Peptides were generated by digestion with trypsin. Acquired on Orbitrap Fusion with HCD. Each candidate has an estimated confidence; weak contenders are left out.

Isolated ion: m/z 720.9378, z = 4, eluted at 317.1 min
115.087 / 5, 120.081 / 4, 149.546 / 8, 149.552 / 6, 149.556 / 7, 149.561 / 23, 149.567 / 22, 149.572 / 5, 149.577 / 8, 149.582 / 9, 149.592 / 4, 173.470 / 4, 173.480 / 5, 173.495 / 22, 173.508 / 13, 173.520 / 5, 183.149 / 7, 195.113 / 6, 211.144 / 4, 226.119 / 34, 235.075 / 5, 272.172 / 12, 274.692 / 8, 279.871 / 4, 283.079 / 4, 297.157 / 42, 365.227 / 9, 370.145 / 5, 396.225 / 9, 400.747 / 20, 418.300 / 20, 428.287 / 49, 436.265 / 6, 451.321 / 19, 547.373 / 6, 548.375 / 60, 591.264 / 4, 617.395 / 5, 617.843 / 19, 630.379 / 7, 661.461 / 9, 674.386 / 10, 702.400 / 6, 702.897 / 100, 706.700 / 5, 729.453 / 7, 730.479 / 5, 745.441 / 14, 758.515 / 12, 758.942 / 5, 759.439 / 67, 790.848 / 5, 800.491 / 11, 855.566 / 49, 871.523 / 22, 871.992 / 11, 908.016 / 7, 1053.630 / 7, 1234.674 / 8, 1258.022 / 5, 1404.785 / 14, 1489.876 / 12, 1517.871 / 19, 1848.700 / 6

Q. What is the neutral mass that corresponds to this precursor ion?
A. 2879.722 Da, where the mass equals 4 times (m/z − 1.00728).

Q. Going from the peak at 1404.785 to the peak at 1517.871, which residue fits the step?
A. gap=113.086; residue=leucine or isoleucine (L/I); residue mass=113.084

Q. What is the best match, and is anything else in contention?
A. (tmtpro)-RPLEATFDLGIPQAVLPPLPK(tmtpro) (0.99)

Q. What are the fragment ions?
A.
451.321 → y1
548.375 → y2
274.692 → y2^2+
661.461 → y3
758.515 → y4
855.566 → y5
428.287 → y5^2+
800.491 → b4
1234.674 → b8
617.843 → b8^2+
674.386 → b9^2+
1404.785 → b10
702.897 → b10^2+
1517.871 → b11
759.439 → b11^2+
871.992 → b13^2+
1489.876 → a11
183.149 → int. PL-CO
195.113 → int. PP
211.144 → int. PL
226.119 → int. PQ
297.157 → int. PQA
396.225 → int. GIPQ
120.081 → Imm-F

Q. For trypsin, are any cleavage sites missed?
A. No missed sites.

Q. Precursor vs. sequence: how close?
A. Against the calculated m/z of 720.9356, the error is +3.0 ppm.

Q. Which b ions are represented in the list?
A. b4, b8, b9, b10, b11 and b13.

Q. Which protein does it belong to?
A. Muscleblind like splicing regulator 1 (Mbnl1, A0A0A6YVV8), residues 278 to 298.